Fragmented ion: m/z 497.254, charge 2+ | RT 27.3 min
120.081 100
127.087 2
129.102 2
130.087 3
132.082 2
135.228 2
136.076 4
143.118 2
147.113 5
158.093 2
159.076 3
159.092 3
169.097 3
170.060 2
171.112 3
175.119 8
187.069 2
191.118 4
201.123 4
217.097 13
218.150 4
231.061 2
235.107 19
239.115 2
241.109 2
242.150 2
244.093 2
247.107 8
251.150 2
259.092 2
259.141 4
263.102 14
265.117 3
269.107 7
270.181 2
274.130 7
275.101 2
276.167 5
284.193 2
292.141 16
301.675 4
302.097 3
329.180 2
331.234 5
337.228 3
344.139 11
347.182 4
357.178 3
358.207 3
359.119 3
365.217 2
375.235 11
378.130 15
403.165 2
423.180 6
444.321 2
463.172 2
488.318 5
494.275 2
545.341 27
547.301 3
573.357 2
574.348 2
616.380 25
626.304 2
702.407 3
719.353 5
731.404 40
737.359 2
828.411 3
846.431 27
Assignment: FDDAGIVTR
How sure: 0.99
Runners-up: none
Modifications: none
Theoretical neutral mass: 992.4927 Da
Backbone bonds with an ion: 8 of 8
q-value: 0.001
Source protein: Ferric uptake regulation protein (fur, P0A9B1)
Position in protein: 62-70
Taxon: Escherichia coli
Stretches of unproven order: none
Peak annotations: 120.081 imm. F, 143.118 int GI-CO, 158.093 y1-NH3, 159.076 int DA-CO, 171.112 int GI, 175.119 y1, 187.069 int DA, 201.123 int VT, 231.061 int DD, 235.107 a2, 242.150 int AGI, 244.093 int DAG, 259.141 y2-NH3, 263.102 b2, 270.181 int GIV, 276.167 y2, 302.097 int DDA, 357.178 int DAGI, 358.207 y3-NH3, 359.119 int DDAG, 375.235 y3, 378.130 b3, 488.318 y4, 545.341 y5, 616.380 y6, 731.404 y7, 846.431 y8

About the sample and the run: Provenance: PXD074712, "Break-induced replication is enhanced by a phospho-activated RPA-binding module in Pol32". The study's record names Escherichia coli and Saccharomyces cerevisiae. Recorded for this sample: material: recombinant Trx-Pol32 RBM (aa 248-264) fusion protein expressed in E. coli; treatment: in vitro kinase reaction with TAP-tagged Cdc7. The protein sample was treated with trypsin for digestion. Fragmentation by HCD; spectra measured on Orbitrap Exploris 480.